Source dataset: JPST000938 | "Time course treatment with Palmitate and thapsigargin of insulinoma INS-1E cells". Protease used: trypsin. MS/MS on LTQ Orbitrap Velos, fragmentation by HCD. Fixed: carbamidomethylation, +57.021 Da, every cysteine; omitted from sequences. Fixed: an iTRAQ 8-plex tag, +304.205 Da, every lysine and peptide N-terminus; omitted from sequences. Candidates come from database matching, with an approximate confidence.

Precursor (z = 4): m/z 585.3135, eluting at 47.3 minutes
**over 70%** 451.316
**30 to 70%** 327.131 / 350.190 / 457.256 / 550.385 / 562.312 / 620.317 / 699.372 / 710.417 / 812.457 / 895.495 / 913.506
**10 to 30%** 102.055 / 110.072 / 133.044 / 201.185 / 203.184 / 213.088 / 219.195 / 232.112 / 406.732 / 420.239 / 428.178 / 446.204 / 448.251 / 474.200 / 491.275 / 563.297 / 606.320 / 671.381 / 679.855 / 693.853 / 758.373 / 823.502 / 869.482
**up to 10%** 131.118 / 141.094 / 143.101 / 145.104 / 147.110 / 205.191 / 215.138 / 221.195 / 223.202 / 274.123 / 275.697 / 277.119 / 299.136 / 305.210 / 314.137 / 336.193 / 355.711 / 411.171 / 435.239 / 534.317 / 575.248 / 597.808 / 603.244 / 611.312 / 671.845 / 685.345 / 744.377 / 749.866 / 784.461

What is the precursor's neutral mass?
M = (m/z − 1.00728) × 4 = 2337.225 Da.

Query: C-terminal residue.
K, that is, lysine.

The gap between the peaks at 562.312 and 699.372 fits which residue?
The gap comes to 137.060. The residue that fits is histidine (H), residue mass 137.059.

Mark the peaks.
- immonium E, 102.06
- immonium H, 110.07
- immonium C(cam), 133.04
- internal PD, 213.09
- internal IT, 215.14
- internal LC, 274.12
- y2²⁺, 275.70
- internal FE, 277.12
- cleaved tag, 305.21
- internal TPD, 314.14
- internal PDN, 327.13
- b4²⁺, 350.19
- y3²⁺, 355.71
- b5²⁺, 406.73
- b1, 420.24
- internal TPDN, 428.18
- b6-H2O²⁺, 448.25
- y1, 451.32
- b6²⁺, 457.26
- internal PDNF, 474.20
- b2, 491.28
- a3, 534.32
- y2, 550.39
- b3, 562.31
- b8²⁺, 563.30
- internal PDNFE, 603.24
- b9-H2O²⁺, 611.31
- b9²⁺, 620.32
- a4, 671.38
- b10-NH3²⁺, 685.35
- b10²⁺, 693.85
- b4, 699.37
- y3, 710.42
- b11-NH3²⁺, 749.87
- b11²⁺, 758.37
- a5, 784.46
- b5, 812.46
- y4, 823.50
- b6-H2O, 895.50
- b6, 913.51

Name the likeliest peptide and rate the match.
DAAHITPDNFELCVK
Reliability: 0.99

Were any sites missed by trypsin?
None were missed.